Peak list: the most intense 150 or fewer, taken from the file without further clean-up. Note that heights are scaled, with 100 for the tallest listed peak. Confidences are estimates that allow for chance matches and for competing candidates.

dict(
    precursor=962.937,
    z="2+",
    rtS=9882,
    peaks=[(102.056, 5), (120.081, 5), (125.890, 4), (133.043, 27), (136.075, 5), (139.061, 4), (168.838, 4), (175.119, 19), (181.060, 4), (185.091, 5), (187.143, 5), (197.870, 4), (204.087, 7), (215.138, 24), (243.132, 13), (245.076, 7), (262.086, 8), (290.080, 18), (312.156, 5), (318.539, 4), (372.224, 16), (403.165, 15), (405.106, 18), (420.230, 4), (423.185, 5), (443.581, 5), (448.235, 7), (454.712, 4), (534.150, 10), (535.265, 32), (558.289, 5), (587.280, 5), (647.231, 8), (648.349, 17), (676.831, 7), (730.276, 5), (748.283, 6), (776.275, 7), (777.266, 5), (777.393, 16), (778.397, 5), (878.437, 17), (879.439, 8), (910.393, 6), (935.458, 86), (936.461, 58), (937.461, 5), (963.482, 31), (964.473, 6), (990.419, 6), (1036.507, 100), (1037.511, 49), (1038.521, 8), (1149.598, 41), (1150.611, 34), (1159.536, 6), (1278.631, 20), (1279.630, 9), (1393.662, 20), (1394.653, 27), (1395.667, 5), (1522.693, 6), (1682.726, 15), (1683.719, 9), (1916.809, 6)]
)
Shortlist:
- LEC(+57.02)EDELTGTEISC(+57.02)LR (0.99)
Formula: C77H129N21O32S2; Matched intensity: 79%; Bonds covered: 13 of 15; Source protein: Guanylate cyclase soluble subunit beta-1 (GUCY1B1, Q02153); Taxon: Homo sapiens
Fragment annotation: y9 (1036.51), y8 (935.46), y8+i (936.46), y9+i (1037.51), y10 (1149.60), y10+i (1150.61), y4 (535.27), imm. C(cam) (133.04), a2 (215.14), y11 (1278.63), y12 (1393.66), y1 (175.12), internal C(+57.02)ED (405.11), internal EC(+57.02) (290.08), y5 (648.35), y7 (878.44), y6 (777.39), b3 (403.17), y14 (1682.73), b2 (243.13), internal EC(+57.02)ED (534.15), y11+i (1279.63), y14+i (1683.72), b5 (647.23), y9+2i (1038.52), internal EC(+57.02)-CO (262.09), y7+i (879.44), internal ED (245.08), b6 (776.28), y3 (448.24), y13 (1522.69), a6 (748.28), b8 (990.42), y8+2i (937.46), y6+i (778.40), imm. E (102.06)

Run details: Derived from Homo sapiens. Recorded for this sample: fraction: 07. Digest: trypsin. Frag. method: HCD.